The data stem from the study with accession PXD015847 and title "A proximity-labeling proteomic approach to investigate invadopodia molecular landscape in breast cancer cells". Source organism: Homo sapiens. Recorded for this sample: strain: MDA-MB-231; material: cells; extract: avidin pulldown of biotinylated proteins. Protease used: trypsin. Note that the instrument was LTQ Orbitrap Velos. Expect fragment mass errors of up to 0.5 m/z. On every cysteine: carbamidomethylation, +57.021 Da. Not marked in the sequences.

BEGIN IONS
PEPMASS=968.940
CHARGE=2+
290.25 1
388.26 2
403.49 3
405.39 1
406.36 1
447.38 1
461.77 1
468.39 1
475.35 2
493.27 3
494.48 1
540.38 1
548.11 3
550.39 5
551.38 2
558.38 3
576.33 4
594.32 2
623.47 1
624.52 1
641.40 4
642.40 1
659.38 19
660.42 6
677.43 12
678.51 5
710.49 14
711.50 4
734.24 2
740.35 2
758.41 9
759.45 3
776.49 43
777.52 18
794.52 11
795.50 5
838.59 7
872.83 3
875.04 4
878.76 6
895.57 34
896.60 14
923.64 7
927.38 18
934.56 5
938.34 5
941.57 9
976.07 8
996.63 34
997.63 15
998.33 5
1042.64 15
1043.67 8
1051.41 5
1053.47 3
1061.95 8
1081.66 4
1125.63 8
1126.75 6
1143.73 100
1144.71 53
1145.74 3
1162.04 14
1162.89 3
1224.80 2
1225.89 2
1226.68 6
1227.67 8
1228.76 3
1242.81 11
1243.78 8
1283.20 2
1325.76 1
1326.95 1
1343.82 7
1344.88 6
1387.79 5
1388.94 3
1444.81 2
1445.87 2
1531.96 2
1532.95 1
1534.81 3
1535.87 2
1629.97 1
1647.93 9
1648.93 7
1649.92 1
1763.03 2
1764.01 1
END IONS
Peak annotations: 290.25 -> y2; 388.26 -> b3-18; 403.49 -> y3; 406.36 -> b3; 475.35 -> b4-18; 493.27 -> b4; 550.39 -> y4; 551.38 -> y4 13C; 576.33 -> b5-18; 677.43 -> b6-18; 678.51 -> b6-18 13C; 710.49 -> y5; 711.50 -> y5 13C; 776.49 -> b7-18; 777.52 -> b7-18 13C; 794.52 -> b7; 795.50 -> b7 13C; 838.59 -> y6; 895.57 -> y7; 896.60 -> y7 13C; 923.64 -> b8-18; 941.57 -> b8; 996.63 -> y8; 997.63 -> y8 13C; 1042.64 -> b9; 1043.67 -> b9 13C; 1081.66 -> b10-18; 1125.63 -> y9-18; 1126.75 -> y9-18 13C; 1143.73 -> y9; 1144.71 -> y9 13C; 1227.67 -> b11; 1228.76 -> b11 13C; 1242.81 -> y10; 1243.78 -> y10 13C; 1325.76 -> y11-18; 1326.95 -> y11-18 13C; 1343.82 -> y11; 1344.88 -> y11 13C; 1387.79 -> b12; 1388.94 -> b12 13C; 1444.81 -> y12; 1445.87 -> y12 13C; 1531.96 -> y13; 1532.95 -> y13 13C; 1534.81 -> b13; 1535.87 -> b13 13C; 1647.93 -> b14; 1648.93 -> b14 13C
Top hit: [+42.0106]-FSESTTVFTGQCFIDR
Assignment confidence: 0.80
Alternative assignments: other [0.20]
Measured neutral mass: 1935.865 Da